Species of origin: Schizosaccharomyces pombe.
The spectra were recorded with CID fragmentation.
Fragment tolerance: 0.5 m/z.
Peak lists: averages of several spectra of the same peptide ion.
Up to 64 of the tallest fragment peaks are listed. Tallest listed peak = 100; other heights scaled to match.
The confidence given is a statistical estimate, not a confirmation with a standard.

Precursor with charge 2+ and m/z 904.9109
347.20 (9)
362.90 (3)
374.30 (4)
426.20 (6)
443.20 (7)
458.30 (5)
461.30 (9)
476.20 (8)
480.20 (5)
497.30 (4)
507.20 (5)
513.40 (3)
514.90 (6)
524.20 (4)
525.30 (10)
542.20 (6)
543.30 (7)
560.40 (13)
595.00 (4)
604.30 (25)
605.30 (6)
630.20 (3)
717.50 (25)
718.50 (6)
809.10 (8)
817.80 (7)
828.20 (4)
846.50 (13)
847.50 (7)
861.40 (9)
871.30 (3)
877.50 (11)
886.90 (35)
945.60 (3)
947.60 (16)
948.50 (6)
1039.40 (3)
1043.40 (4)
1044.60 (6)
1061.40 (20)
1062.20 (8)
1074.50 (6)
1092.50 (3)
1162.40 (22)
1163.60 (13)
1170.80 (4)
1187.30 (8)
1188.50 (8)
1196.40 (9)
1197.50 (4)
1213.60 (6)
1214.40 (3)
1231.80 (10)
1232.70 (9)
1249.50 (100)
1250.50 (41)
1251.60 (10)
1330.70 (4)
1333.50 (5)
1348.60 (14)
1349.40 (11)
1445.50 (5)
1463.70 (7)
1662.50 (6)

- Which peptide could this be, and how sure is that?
  SSGNDVSTNTELGAEAEK (firm, 99%)

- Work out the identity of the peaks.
  347.20 is y3, 443.20 is b5-H2O, 458.30 is y4-H2O, 461.30 is b5, 476.20 is y4, 542.20 is b6-H2O, 543.30 is b6-NH3, 560.40 is b6, 604.30 is y6, 605.30 is y6 iso1, 630.20 is b7-NH3, 717.50 is y7, 718.50 is y7 iso1, 817.80 is y16 2+, 846.50 is y8, 847.50 is y8 iso1, 861.40 is y17 2+, 947.60 is y9, 948.50 is y9 iso1, 1043.40 is y10-H2O, 1044.60 is y10-NH3, 1061.40 is y10, 1074.50 is b11-H2O, 1092.50 is b11, 1162.40 is y11, 1163.60 is y11 iso1, 1249.50 is y12, 1250.50 is y12 iso1, 1330.70 is y13-H2O, 1333.50 is b14, 1348.60 is y13, 1349.40 is y13 iso1, 1463.70 is y14

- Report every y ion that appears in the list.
  y3, y4, y6, y7, y8, y9, y10, y11, y12, y13, y14, y16 and y17.